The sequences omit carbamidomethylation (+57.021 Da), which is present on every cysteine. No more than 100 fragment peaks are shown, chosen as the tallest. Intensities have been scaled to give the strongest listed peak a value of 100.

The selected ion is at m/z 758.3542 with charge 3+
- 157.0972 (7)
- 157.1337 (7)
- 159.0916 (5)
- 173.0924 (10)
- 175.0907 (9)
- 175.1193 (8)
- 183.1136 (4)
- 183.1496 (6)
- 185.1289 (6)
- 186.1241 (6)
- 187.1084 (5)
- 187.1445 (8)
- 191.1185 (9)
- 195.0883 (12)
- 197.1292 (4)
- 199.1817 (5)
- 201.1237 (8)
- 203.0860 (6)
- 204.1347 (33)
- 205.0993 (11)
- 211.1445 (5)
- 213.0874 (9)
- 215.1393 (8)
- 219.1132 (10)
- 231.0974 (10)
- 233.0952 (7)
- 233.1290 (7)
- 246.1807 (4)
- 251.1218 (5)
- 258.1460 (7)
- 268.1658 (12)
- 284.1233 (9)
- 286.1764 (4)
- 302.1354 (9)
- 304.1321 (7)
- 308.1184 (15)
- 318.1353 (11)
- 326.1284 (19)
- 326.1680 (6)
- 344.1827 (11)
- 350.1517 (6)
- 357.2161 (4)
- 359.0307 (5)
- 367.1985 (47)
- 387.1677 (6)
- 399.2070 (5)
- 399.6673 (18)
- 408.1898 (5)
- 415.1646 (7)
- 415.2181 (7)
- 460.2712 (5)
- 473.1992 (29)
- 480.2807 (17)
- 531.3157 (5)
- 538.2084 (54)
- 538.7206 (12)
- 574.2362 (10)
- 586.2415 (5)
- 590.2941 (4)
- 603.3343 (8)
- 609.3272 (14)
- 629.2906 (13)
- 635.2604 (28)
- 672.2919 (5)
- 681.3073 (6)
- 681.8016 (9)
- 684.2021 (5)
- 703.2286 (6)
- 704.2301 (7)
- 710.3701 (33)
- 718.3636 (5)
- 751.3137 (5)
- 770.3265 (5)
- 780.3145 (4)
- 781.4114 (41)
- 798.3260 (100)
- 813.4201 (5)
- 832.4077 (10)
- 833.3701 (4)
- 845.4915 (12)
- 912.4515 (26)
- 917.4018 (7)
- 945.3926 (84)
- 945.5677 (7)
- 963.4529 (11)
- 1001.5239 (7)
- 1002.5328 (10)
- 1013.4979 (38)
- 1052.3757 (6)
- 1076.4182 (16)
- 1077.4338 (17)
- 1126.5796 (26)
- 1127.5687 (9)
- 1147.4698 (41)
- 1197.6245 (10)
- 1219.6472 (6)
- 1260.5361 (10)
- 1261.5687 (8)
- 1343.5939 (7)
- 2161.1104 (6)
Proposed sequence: HGMPDPYFMALTMATELYGK
Match confidence: 0.99
Elemental formula: C103H153N23O29S3; Calculated mass: 2272.0367 Da; Precursor mass error: +1.8 ppm; Intensity explained: 75%; Bond coverage: 16 of 19; Residues whose order the peaks leave open: H1-G2, P4-D5, G19-K20
Peak assignments: 157.1337 (int(AL-CO)), 173.0924 (int(AT)), 185.1289 (int(AL)), 186.1241 (y(2)-H2O+), 187.1084 (y(2)-NH3+), 187.1445 (int(LT-CO)), 195.0883 (b(2)+), 197.1292 (int(LT-H2O)), 203.0860 (b(4)-H2O++), 204.1347 (y(2)+), 205.0993 (int(TM-CO)), 213.0874 (int(PD)), 215.1393 (int(LT)), 231.0974 (int(TE)), 233.0952 (int(TM)), 268.1658 (int(ALT-H2O)), 284.1233 (int(ATE-H2O)), 286.1764 (int(ALT)), 302.1354 (int(ATE)), 304.1321 (int(TMA)), 308.1184 (b(3)-H2O+), 318.1353 (b(6)++), 326.1284 (b(3)+), 344.1827 (int(TEL)), 350.1517 (int(FMA)), 367.1985 (y(3)+), 399.6673 (b(7)++), 408.1898 (int(PYF)), 415.2181 (int(ATEL)), 473.1992 (b(8)++), 480.2807 (y(4)+), 538.2084 (b(5)+), 538.7206 (b(9)++), 574.2362 (b(10)++), 609.3272 (y(5)+), 635.2604 (b(6)+), 672.2919 (b(12)-H2O++), 681.3073 (b(12)++), 710.3701 (y(6)+), 751.3137 (int(PDPYFM)), 770.3265 (a(7)+), 780.3145 (b(7)-H2O+), 781.4114 (y(7)+), 798.3260 (b(7)+), 912.4515 (y(8)+), 917.4018 (a(8)+), 945.3926 (b(8)+), 1013.4979 (y(9)+), 1076.4182 (b(9)+), 1126.5796 (y(10)+), 1147.4698 (b(10)+), 1197.6245 (y(11)+), 1260.5361 (b(11)+), 1343.5939 (b(12)-H2O+)

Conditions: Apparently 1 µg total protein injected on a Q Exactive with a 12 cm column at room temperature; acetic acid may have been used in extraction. For digestion, trypsin was used. Spectra were acquired by HCD fragmentation.